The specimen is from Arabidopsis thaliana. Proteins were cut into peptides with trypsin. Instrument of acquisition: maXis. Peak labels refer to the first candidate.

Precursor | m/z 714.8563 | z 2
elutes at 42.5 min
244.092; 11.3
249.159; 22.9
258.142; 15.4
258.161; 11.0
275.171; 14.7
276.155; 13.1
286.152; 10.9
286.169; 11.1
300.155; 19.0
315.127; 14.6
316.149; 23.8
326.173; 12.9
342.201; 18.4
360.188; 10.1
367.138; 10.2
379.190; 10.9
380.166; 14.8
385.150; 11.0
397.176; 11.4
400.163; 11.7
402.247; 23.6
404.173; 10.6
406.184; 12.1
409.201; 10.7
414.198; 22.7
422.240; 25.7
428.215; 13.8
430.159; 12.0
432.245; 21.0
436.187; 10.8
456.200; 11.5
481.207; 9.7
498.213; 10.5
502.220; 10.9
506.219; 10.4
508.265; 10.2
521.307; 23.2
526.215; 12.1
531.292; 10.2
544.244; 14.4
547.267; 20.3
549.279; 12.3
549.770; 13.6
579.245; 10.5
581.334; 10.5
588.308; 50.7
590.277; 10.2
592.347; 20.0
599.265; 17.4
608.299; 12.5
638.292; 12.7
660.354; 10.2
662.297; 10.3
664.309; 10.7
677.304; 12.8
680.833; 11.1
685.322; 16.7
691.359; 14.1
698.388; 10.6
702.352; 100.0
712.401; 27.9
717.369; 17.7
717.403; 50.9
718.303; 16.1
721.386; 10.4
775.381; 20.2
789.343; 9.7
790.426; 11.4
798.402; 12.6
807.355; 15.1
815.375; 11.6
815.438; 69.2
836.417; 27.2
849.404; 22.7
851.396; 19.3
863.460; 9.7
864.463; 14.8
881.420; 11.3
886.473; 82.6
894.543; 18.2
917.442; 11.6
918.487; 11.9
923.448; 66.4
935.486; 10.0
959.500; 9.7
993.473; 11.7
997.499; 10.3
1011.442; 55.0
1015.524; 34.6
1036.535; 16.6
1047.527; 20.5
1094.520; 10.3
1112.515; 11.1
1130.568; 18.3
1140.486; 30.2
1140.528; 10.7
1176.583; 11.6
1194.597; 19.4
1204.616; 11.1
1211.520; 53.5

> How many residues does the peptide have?
Residue count: 13.

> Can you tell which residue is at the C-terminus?
The residue is arginine (R).

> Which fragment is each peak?
402.247 y3 +VQR | 531.292 y4 +E | 588.308 y5 +G | 702.352 y6 +N | 815.438 y7 +L | 886.473 y8 +A | 1015.524 y9 +E | 508.265 y9²⁺ | 300.155 b3 +DAL | 414.198 b4 +N | 286.152 y2-NH3 | 685.322 y6-NH3 | 798.402 y7-NH3 | 997.499 y9-H2O | 397.176 b4-NH3 | 526.215 b5-NH3 | 428.215 int. ALNE

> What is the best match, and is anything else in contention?
DALNEALNGEVQR
Match confidence: 0.99
Further peaks fit a co-eluting peptide: YISSAGENEGTLSDEAVFQK [z=3] - 275.171 y2 | 422.240 y3 | 521.307 y4 | 592.347 y5 | 721.386 y6 | 836.417 y7 | 923.448 y8 | 1036.535 y9 | 1194.597 y11